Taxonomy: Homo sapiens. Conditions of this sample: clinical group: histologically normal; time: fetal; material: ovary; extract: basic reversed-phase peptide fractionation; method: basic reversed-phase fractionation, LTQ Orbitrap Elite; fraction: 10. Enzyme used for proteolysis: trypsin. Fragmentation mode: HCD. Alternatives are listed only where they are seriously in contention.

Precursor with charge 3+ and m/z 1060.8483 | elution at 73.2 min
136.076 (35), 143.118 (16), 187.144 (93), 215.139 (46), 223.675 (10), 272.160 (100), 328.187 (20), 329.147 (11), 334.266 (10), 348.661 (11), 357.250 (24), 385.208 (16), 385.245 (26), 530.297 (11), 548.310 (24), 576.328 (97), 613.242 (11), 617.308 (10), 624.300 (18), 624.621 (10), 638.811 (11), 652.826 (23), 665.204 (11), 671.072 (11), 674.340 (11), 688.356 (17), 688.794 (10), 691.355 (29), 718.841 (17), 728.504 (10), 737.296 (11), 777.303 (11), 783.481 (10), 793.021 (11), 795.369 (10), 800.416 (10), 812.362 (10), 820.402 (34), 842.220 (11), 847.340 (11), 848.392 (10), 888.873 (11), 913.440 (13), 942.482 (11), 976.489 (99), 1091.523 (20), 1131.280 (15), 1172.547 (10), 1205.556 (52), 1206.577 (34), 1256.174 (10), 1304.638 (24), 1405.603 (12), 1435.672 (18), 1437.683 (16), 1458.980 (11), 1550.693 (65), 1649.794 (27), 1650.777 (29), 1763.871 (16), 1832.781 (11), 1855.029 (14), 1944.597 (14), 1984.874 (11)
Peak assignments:
mz,ion
576.33,y4
691.36,y5
820.40,y6
976.49,y8
1091.52,y9
1205.56,y10
1304.64,y11
652.83,y11²⁺
1435.67,y12
1550.69,y13
215.14,b2
272.16,b3
385.25,b4
548.31,b5
638.81,b11²⁺
674.34,b12²⁺
1437.68,b26²⁺
530.30,b5-H2O
1172.55,b22-NH3²⁺
187.14,a2
357.25,a4
328.19,internal LVD
329.15,internal QEA
385.21,internal EAAL
136.08,imm Y
Leading candidate: TLGLYGK(+43.01)DQQEAALVDMVNDGVEDLRC(+57.02)K
Probability: 0.99
Could also be: -
Chemical formula: C133H218N38O48S2
Monoisotopic mass: 3179.5227 Da
Bond coverage: 16 of 27
Measured neutral mass: 3179.523 Da
Order not fixed by the main ion series: T1-L2, G6-E11, A13-V15, G21-V22, L25-R26, C27-K28